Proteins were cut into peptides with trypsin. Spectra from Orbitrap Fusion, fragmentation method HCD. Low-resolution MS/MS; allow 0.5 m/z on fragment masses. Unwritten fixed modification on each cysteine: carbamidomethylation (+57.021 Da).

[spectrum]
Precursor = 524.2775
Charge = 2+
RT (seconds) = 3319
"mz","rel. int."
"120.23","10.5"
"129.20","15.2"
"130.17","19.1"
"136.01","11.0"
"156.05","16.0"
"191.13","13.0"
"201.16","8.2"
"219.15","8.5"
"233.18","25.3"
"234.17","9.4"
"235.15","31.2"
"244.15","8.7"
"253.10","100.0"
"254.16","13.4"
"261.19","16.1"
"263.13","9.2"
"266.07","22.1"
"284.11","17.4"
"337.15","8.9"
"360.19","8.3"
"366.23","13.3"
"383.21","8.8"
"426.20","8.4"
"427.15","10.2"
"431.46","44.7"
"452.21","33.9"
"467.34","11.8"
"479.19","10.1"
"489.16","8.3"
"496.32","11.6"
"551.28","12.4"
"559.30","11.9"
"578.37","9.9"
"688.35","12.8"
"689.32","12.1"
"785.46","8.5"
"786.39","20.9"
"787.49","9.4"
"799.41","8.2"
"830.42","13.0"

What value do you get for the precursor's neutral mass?
Multiplying (m/z − 1.00728) by 2 gives a neutral mass of 1046.540 Da.

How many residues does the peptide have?
Its length is 10 residues.

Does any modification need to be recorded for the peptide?
No, none.

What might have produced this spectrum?
#1 EGPADVLIPH: almost certain, 99%

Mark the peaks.
y1 = 156.05; y2-H2O = 235.15; y2 = 253.10; b3-H2O = 266.07; b3 = 284.11; b4-H2O = 337.15; y3 = 366.23; y8^2 = 431.46; b5-H2O = 452.21; y4 = 479.19; b6-H2O = 551.28; y5 = 578.37